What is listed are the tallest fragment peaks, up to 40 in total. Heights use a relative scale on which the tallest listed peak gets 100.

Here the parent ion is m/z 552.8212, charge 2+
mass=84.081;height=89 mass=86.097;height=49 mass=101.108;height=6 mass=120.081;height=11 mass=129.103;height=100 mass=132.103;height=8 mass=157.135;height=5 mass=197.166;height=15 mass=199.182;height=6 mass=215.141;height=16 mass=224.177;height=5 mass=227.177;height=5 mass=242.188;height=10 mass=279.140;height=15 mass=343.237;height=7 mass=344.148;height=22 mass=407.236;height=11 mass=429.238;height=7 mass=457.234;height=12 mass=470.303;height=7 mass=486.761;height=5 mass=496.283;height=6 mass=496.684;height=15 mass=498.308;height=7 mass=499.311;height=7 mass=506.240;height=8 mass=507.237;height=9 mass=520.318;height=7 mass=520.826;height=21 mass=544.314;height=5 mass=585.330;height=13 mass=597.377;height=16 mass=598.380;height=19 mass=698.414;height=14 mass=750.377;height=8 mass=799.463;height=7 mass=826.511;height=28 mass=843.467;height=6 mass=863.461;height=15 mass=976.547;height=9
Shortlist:
  KLLDDIKM(ox)L (99%)
Modified residues: oxidation on M8 | Molecular formula: C49H89N11O15S | Calculated monoisotopic mass: 1103.6260 Da | Explained intensity: 61% | Bond coverage: 8 of 8 | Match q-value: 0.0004 | Protein match: Syntaxin-binding protein 3 (STXBP3, O00186) | Location: 571-579 | Taxon: Homo sapiens
Annotation:
mass=84.081;height=89(imm(K-NH3)) mass=86.097;height=49(imm(L/I)) mass=101.108;height=6(a1) mass=120.081;height=11(?) mass=129.103;height=100(?) mass=132.103;height=8(y1) mass=157.135;height=5(?) mass=197.166;height=15(?) mass=199.182;height=6(?) mass=215.141;height=16(y2-CH4SO) mass=224.177;height=5(b2-H2O) mass=227.177;height=5(?) mass=242.188;height=10(b2) mass=279.140;height=15(y2) mass=343.237;height=7(y3-CH4SO) mass=344.148;height=22(int. LDD) mass=407.236;height=11(y3) mass=429.238;height=7(?) mass=457.234;height=12(int. LLDD) mass=470.303;height=7(b4) mass=486.761;height=5(?) mass=496.283;height=6(?) mass=496.684;height=15(?) mass=498.308;height=7(?) mass=499.311;height=7(?) mass=506.240;height=8(?) mass=507.237;height=9(?) mass=520.318;height=7(y4) mass=520.826;height=21(precursor-CH4SO++) mass=544.314;height=5(precursor-NH3++) mass=585.330;height=13(b5) mass=597.377;height=16(?) mass=598.380;height=19(?) mass=698.414;height=14(b6) mass=750.377;height=8(y6) mass=799.463;height=7(y7-CH4SO) mass=826.511;height=28(b7) mass=843.467;height=6(?) mass=863.461;height=15(y7) mass=976.547;height=9(y8)

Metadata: This sample is of Homo sapiens origin. Conditions of this sample: run type: fraction series; strain: SK-N-MC expressing HLA-A*02:01; material: cells; health: Ewing sarcoma; treatment: interferon gamma; dose: 100 IU/mL; time: 24 h; extract: HLA class I peptides (bb7.2 immunoprecipitation); fraction: 7. These are peptides measured without any protease digest. Fragmentation by HCD; spectra measured on Orbitrap Fusion.